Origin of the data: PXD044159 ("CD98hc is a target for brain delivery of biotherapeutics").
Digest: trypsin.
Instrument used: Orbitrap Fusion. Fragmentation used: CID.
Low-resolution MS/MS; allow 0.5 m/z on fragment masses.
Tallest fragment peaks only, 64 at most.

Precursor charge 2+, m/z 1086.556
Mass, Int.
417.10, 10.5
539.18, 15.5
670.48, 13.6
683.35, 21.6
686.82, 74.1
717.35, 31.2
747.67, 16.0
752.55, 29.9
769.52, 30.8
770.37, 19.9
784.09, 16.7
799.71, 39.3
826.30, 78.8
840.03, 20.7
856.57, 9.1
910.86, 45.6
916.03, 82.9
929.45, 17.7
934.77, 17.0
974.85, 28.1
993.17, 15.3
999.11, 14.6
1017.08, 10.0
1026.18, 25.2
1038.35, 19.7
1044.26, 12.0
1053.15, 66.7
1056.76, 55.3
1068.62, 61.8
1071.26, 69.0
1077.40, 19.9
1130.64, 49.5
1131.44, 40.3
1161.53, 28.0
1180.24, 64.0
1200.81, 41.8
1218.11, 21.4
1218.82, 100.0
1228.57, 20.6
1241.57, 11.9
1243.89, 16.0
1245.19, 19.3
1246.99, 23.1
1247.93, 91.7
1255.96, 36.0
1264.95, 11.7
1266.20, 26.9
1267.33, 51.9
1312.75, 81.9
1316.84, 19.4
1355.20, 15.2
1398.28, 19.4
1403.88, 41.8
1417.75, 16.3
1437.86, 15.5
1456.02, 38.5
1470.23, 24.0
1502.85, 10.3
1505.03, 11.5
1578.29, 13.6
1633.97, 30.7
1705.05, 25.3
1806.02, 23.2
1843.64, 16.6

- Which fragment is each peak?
  717.35 y6+
1130.64 y11+
1316.84 y12+ +W
1403.88 y13+ +S
1502.85 y14+ +V
1633.97 y15+ +M
1705.05 y16+ +A
1806.02 y17+ +T
670.48 b4+
769.52 b5+ +V
856.57 b6+ +S
1255.96 b10+
1456.02 b12+ +SI
1437.86 b12-H2O+
770.37 b5+ iso1
1131.44 y11+ iso1

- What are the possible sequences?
  [+229.1629]-HTAMVSWGGVSIPNSPFR, 0.90

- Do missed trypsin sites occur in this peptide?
  Zero.

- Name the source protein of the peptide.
  Filamin-A (FLNA, P21333), residues 743 to 760.

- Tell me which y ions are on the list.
  y6, y11, y12, y13, y14, y15, y16 and y17.

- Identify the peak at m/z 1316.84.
  m/z 1316.84 = y12+; the last 12 residues (WGGVSIPNSPFR), charge 1+.